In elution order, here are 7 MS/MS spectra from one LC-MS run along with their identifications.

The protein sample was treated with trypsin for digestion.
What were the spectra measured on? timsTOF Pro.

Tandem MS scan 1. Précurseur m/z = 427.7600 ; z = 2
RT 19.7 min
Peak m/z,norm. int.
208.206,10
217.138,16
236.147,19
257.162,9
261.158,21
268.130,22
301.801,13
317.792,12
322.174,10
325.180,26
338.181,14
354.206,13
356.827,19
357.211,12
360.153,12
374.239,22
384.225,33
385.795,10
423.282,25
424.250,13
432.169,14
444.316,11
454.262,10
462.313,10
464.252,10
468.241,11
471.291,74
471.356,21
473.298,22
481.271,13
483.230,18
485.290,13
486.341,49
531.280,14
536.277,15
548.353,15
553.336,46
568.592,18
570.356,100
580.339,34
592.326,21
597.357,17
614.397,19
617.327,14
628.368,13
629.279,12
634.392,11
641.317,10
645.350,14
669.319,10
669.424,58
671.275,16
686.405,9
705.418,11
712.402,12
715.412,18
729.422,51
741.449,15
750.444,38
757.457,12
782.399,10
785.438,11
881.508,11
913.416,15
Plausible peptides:
1) NAVVPINK [very high, 99%]
Calculated monoisotopic mass: 853.5022 Da
Precursor neutral mass: 853.505 Da
Annotation:
261.16	y2
374.24	y3
471.29	y4
236.15	y4++
570.36	y5
669.42	y6
384.23	b4
481.27	b5
357.21	y3-NH3
454.26	y4-NH3
553.34	y5-NH3
268.13	b3-NH3
464.25	b5-NH3
257.16	a3
424.25	int VPIN

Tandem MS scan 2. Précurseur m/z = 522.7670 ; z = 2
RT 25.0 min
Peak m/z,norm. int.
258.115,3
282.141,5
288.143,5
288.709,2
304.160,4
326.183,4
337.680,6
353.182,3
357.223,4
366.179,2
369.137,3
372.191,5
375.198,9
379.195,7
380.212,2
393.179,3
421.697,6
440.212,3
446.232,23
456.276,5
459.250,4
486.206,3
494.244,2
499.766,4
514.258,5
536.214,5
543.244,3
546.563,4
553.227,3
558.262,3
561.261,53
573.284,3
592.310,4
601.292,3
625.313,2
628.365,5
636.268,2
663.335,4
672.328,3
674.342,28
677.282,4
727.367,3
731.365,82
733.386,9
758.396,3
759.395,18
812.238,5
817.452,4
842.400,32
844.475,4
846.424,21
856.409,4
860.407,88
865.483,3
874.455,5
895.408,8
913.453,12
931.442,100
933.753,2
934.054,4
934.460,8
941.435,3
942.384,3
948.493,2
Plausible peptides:
1) IAEGLDAAER [very high, 99%]
Calculated monoisotopic mass: 1043.5247 Da
Precursor neutral mass: 1043.519 Da
Annotation:
304.16	y2
375.20	y3
446.23	y4
561.26	y5
674.34	y6
337.68	y6++
731.37	y7
860.41	y8
931.44	y9
543.24	y5-H2O
842.40	y8-H2O
421.70	y8-H2O++
353.18	b4-H2O
514.26	precursor-NH3++

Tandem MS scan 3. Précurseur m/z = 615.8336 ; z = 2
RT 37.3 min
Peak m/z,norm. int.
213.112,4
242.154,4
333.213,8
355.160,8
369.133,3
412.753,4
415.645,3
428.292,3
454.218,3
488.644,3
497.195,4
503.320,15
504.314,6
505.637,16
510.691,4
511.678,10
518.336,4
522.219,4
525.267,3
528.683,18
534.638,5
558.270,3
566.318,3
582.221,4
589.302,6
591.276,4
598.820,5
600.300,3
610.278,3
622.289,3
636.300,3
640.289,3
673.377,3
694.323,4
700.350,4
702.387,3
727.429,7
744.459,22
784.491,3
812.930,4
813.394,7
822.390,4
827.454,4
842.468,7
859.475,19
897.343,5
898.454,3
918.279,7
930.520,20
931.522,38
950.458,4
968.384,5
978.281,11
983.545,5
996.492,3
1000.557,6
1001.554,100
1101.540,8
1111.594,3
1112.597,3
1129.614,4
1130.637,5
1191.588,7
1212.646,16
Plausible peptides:
1) TQAADQLGISVK [very high, 99%]
Calculated monoisotopic mass: 1229.6616 Da
Precursor neutral mass: 1229.653 Da
Annotation:
333.21	y3
503.32	y5
744.46	y7
859.48	y8
930.52	y9
1001.55	y10
1129.61	y11
898.45	b9
428.29	y4-H2O
727.43	y7-NH3
842.47	y8-NH3
983.55	y10-H2O
1111.59	y11-H2O
1112.60	y11-NH3
355.16	b4-NH3

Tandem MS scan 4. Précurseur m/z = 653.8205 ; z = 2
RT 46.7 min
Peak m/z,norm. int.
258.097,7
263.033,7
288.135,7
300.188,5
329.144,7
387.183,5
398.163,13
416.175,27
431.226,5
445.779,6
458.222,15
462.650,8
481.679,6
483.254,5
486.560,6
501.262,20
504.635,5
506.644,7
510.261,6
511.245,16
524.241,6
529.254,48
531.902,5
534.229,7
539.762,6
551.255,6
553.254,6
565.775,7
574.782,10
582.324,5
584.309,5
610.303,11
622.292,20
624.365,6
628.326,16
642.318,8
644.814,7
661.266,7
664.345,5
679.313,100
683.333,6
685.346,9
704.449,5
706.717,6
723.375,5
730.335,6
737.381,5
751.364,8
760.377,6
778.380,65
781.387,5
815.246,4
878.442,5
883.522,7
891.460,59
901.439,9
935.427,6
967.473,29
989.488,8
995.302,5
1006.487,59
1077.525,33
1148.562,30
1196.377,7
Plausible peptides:
1) SAAADLVGADNFR [very high, 99%]
Calculated monoisotopic mass: 1305.6313 Da
Precursor neutral mass: 1305.626 Da
Annotation:
551.26	y4
622.29	y5
679.31	y6
778.38	y7
891.46	y8
1006.49	y9
1077.53	y10
1148.56	y11
574.78	y11++
610.30	y12++
416.18	b5
529.25	b6
628.33	b7
685.35	b8
534.23	y4-NH3
760.38	y7-H2O
565.78	y11-H2O++
398.16	b5-H2O
511.25	b6-H2O
501.26	a6
644.81	precursor-H2O++
329.14	int AAAD

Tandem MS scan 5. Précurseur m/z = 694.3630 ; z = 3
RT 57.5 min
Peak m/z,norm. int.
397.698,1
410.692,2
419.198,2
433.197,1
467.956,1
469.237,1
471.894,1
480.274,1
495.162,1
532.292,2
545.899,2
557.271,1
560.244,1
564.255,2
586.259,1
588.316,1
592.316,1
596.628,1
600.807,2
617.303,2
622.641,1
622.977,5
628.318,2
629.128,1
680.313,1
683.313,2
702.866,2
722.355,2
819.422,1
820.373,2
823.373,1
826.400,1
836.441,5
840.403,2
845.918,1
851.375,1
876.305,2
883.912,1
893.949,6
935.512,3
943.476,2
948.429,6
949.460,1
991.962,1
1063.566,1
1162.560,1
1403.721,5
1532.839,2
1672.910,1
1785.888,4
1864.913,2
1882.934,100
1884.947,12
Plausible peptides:
1) VVPPGTGIC[+57.0215]HQVNLEYLGK [high, 90%]
Calculated monoisotopic mass: 2080.0775 Da
Precursor neutral mass: 2080.067 Da
Annotation:
480.27	y4
836.44	y7
935.51	y8
1063.57	y9
532.29	y9++
600.81	y10++
1785.89	y16
1882.93	y17
628.32	y17+++
819.42	y7-NH3
592.32	y10-NH3++
1864.91	y17-H2O
586.26	int PGTGIC[+57.0215]

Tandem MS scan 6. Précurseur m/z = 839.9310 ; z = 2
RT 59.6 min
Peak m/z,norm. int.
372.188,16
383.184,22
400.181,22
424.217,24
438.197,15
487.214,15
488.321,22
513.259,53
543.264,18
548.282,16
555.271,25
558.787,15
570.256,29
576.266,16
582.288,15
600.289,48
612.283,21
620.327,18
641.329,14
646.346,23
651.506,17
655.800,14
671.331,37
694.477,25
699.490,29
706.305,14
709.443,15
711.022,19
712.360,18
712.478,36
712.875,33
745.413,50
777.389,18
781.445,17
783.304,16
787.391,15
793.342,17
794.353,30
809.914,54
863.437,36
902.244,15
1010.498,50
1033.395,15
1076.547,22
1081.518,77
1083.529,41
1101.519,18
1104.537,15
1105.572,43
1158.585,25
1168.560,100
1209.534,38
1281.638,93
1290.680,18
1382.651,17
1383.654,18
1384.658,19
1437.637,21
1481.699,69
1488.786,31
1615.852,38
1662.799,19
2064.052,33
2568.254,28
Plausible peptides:
1) VVVTGM[+15.9949]GIISC[+57.0215]LGNDK [high, 90%]
Calculated monoisotopic mass: 1677.8430 Da
Precursor neutral mass: 1677.847 Da
Annotation:
706.31	y6
793.34	y7
1076.55	y10
612.28	y11++

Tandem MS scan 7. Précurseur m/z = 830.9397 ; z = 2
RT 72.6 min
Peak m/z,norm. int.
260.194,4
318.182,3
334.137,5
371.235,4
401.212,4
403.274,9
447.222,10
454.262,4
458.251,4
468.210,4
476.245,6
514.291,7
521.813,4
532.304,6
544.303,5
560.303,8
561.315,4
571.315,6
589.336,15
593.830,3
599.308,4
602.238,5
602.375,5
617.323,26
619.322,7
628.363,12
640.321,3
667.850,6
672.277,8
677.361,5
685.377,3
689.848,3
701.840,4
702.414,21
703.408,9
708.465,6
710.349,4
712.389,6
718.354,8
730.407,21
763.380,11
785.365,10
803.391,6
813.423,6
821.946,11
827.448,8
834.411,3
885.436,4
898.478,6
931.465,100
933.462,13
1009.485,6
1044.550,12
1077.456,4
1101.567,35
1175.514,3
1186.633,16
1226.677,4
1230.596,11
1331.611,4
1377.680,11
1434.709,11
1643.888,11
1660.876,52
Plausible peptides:
1) LIGFEGIPASTEDAIK [very high, 99%]
Calculated monoisotopic mass: 1659.8720 Da
Precursor neutral mass: 1659.865 Da
Annotation:
260.19	y2
763.38	y7
834.41	y8
931.47	y9
1044.55	y10
1101.57	y11
1230.60	y12
1377.68	y13
1434.71	y14
560.30	b5
617.32	b6
730.41	b7
599.31	b6-H2O
712.39	b7-H2O
702.41	a7
334.14	int GFE
447.22	int IGFE